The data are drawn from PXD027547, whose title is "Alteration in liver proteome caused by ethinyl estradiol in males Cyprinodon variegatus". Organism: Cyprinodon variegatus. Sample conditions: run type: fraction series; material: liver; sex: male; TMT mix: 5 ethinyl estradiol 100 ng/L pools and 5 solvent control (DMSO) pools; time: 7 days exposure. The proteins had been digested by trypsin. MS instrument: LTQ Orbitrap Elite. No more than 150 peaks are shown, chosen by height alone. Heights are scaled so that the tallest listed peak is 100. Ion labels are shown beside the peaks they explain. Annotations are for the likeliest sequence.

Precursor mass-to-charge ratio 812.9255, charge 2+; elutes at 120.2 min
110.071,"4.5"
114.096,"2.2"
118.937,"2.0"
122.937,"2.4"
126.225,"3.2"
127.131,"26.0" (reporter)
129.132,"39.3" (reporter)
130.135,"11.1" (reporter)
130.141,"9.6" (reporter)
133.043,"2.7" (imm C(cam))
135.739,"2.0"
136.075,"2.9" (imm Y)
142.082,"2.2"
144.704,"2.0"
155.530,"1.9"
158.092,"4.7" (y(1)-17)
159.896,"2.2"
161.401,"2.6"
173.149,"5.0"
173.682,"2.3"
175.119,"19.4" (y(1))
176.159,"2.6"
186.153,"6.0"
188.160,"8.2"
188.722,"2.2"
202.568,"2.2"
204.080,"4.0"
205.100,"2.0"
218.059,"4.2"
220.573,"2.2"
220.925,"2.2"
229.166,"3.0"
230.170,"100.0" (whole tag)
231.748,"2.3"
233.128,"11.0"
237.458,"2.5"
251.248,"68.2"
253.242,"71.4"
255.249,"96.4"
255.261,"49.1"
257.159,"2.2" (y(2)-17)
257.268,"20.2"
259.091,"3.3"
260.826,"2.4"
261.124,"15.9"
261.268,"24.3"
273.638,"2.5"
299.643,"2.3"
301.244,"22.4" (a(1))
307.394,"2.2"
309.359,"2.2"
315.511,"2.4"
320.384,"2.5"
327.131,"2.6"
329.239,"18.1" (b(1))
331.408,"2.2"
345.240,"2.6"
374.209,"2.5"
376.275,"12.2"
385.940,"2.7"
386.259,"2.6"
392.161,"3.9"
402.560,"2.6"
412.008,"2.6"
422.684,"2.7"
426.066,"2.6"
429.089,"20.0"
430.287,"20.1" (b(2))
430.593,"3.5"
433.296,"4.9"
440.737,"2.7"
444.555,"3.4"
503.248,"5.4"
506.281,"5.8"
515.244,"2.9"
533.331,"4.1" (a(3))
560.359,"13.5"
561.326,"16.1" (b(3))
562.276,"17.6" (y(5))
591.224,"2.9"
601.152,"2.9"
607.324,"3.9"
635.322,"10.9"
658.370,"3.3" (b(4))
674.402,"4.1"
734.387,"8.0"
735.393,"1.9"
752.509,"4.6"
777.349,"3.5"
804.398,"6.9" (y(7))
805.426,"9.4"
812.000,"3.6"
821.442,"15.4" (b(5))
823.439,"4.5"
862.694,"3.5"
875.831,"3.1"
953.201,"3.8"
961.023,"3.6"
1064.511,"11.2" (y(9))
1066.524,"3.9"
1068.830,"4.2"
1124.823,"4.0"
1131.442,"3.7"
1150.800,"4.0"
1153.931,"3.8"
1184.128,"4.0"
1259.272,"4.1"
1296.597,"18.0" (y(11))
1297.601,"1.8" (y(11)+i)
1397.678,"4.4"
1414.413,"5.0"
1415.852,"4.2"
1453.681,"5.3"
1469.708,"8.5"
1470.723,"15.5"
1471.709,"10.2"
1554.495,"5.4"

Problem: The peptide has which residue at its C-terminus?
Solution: The residue is arginine (R).

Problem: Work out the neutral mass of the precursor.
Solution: M = (m/z − 1.00728) × 2 = 1623.836 Da.

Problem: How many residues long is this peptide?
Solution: It has 12 residues.

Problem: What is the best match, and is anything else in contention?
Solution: {"[TMT6plex]-VTMPYLEGC[Carbamidomethyl]AVR": "99%"}

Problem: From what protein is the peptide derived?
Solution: Prolyl endopeptidase (A0A3Q2EA85), residues 48 to 59.

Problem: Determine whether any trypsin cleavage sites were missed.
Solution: The peptide contains none.